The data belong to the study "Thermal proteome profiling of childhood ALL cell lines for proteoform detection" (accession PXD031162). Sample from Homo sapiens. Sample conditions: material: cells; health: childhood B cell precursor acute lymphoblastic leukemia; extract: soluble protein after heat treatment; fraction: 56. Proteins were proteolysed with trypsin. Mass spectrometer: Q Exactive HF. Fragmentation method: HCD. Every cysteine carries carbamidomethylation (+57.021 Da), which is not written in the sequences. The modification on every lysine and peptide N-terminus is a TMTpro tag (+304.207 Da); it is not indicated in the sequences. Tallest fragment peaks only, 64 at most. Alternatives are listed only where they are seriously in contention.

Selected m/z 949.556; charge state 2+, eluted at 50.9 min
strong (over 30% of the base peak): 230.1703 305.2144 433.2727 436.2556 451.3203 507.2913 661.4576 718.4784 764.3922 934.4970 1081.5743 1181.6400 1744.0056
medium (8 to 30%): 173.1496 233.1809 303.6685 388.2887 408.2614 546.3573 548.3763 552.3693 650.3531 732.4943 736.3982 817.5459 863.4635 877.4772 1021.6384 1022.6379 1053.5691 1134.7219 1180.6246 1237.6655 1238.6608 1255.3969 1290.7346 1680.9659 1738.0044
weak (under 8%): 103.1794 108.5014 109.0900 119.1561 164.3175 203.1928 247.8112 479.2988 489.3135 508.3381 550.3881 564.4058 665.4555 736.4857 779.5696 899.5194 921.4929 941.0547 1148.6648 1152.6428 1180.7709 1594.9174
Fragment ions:
451.3203 → y_1
564.4058 → y_2
661.4576 → y_3
718.4784 → y_4
817.5459 → y_5
1021.6384 → y_7
1134.7219 → y_8
436.2556 → b_1
507.2913 → b_2
650.3531 → b_3
764.3922 → b_4
877.4772 → b_5
934.4970 → b_6
1081.5743 → b_7
1180.6246 → b_8
1237.6655 → b_9
408.2614 → a_1
479.2988 → a_2
736.3982 → a_4
1053.5691 → a_7
1152.6428 → a_8
941.0547 → precursor-NH3 2+
305.2144 → cleaved tag
1022.6379 → y_7 13C
1238.6608 → b_9 13C
Interpretation: MAE(+14.02)NLGFVGPLK, 0.90
PTMs: methylation on E3; Theoretical neutral mass: 1897.0992 Da; Intensity explained: 61%; Backbone bonds with an ion: 11 of 11; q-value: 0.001; Neutral mass: 1897.097 Da; Stretches of unproven order: none